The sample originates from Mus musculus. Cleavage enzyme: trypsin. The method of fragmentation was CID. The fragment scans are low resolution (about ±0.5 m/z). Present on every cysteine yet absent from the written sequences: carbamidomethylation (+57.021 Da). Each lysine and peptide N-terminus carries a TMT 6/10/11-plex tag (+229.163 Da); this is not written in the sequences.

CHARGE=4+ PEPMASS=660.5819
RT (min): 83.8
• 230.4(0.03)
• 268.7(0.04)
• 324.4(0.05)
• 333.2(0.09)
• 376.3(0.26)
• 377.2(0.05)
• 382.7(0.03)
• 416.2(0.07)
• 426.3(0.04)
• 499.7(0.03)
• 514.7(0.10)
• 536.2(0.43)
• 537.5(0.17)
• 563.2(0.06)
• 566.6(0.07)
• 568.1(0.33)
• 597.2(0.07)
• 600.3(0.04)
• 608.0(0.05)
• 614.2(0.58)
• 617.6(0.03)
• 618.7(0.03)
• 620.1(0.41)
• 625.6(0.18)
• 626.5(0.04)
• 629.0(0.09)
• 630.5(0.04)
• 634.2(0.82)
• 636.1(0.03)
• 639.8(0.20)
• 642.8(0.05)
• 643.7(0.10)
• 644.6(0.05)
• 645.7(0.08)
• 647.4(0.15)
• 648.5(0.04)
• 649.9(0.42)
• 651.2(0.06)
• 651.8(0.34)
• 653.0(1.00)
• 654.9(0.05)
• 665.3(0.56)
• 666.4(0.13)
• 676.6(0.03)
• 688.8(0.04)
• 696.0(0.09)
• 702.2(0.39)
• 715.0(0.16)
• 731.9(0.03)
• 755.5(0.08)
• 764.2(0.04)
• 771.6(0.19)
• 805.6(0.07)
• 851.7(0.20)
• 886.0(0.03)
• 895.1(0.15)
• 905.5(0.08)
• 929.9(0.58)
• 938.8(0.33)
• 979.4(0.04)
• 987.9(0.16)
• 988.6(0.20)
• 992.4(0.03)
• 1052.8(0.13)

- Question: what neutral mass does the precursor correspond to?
  (m/z − 1.00728) × 4 = 2638.298 Da.

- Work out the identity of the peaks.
  376.3: y1; 536.2: y2; 268.7: y2(2+); 665.3: y3; 333.2: y3(2+); 382.7: y4(2+); 426.3: y5(2+); 715.0: b10(2+); 771.6: b11(2+); 895.1: b13(2+); 938.8: b14(2+); 987.9: b15(2+); 1052.8: b16(2+); 647.4: y3-18; 851.7: b12(2+) or y5; 377.2: y1 M+1; 648.5: y3-18 M+1; 666.4: y3 M+1

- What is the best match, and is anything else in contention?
  VLNDRDEEVELCSSVECK
Conf.: near certain

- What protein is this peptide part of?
  Clustered mitochondria protein homolog (Cluh, Q5SW19), residues 535 to 552.

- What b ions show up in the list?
  b10, b11, b13, b14, b15 and b16.